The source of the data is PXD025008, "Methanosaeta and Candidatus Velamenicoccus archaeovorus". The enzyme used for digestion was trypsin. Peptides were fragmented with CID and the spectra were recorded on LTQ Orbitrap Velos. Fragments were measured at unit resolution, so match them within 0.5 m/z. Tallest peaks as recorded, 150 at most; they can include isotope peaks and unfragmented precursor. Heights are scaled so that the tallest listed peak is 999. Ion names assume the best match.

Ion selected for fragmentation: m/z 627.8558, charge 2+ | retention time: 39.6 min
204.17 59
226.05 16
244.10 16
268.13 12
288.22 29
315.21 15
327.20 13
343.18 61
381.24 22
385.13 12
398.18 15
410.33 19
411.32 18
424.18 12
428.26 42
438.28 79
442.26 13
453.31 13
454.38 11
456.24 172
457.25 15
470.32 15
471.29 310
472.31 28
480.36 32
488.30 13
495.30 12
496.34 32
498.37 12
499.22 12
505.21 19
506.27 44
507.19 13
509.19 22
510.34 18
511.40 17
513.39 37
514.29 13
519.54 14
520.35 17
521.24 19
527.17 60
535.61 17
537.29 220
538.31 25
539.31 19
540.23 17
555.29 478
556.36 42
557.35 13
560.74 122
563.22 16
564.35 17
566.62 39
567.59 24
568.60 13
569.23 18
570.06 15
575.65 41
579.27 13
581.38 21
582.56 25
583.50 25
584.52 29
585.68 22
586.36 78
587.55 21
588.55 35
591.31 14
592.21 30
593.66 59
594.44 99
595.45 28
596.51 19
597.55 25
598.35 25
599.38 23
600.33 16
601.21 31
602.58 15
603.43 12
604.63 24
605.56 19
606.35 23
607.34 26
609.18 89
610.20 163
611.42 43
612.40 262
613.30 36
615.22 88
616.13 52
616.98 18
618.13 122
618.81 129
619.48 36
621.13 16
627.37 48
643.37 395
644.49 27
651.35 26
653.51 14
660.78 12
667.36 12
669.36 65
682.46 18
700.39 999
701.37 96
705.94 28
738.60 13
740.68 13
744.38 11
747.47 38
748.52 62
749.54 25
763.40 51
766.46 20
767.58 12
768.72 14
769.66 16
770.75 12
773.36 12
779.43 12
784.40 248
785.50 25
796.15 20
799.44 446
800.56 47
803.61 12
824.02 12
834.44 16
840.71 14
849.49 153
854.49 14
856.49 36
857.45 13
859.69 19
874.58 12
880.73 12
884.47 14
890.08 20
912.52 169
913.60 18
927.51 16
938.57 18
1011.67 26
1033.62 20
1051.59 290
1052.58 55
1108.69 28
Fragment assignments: y2 +GK (204.17), y5 +PGI (471.29), y6 +D (586.36), y7 +G (643.37), y8 +G (700.39), y9 +V (799.44), y10 +L (912.52), y11 +V (1011.67), y11++ (506.27), b4 (343.18), b5 +L (456.24), b6 +V (555.29), b7 +G (612.40), b8 +G (669.36), b9 +D (784.40), b12 +PGI (1051.59), b13 +G (1108.69), b5-H2O (438.28), b6-H2O (537.29), b7-H2O (594.44), b8-H2O (651.35), a5 (428.26), prec-H2O++ (618.81), b5 13C (457.25), y5 13C (472.31), b6-H2O 13C (538.31), b6 13C (556.36), y6 13C (587.55), b7-H2O 13C (595.45), b7 13C (613.30), y7 13C (644.49), y8 13C (701.37), b9 13C (785.50), y9 13C (800.56), y10 13C (913.60), b12 13C (1052.58)
Leading candidate: GSVVLVGGDPGIGK, 0.99
PTMs: none
Explained intensity: 63%
Backbone bonds with an ion: 9 of 13
Neutral mass: 1253.697 Da